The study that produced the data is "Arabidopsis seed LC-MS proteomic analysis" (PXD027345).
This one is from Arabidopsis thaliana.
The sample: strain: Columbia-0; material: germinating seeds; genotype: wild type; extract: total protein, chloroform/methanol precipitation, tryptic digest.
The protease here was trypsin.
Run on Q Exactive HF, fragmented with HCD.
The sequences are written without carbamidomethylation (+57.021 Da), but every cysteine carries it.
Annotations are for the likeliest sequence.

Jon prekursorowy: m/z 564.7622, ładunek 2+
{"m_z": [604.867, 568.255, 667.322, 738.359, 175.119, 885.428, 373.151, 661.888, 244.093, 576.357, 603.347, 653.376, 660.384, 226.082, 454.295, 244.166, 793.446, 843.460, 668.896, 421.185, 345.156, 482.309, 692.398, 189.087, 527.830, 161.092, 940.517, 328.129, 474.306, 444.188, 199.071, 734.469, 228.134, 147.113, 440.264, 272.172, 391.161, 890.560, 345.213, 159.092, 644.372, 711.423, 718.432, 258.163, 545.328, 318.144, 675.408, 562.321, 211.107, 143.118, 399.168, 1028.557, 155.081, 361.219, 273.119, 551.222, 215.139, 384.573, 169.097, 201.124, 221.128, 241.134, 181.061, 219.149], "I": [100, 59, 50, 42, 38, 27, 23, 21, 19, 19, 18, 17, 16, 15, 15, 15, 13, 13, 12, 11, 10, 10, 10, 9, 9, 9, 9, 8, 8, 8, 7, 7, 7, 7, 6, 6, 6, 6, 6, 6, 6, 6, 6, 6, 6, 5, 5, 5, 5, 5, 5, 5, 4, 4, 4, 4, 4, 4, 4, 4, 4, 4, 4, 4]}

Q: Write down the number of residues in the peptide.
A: It contains 9 residues.

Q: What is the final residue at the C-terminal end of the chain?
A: It is arginine (R).

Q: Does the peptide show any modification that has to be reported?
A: Modifications to report: none.

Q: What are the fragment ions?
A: 175.119 (y1) | 226.082 (b2-H2O) | 244.093 (b2) | 273.119 (y2-NH3) | 373.151 (b3-H2O) | 391.161 (b3) | 421.185 (y3) | 444.188 (b4-H2O) | 551.222 (y4-NH3) | 568.255 (y4) | 667.322 (y5) | 738.359 (y6) | 885.428 (y7)

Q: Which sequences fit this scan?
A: ENFAVFMDR
P(correct): 0.99
Probable second peptide in the scan: TSFTFSITPK, 2+, precursor 564.81. Ions: 147.113 (y1) | 189.087 (b2) | 244.166 (y2) | 345.213 (y3) | 545.328 (y5) | 692.398 (y6) | 793.446 (y7) | 940.517 (y8)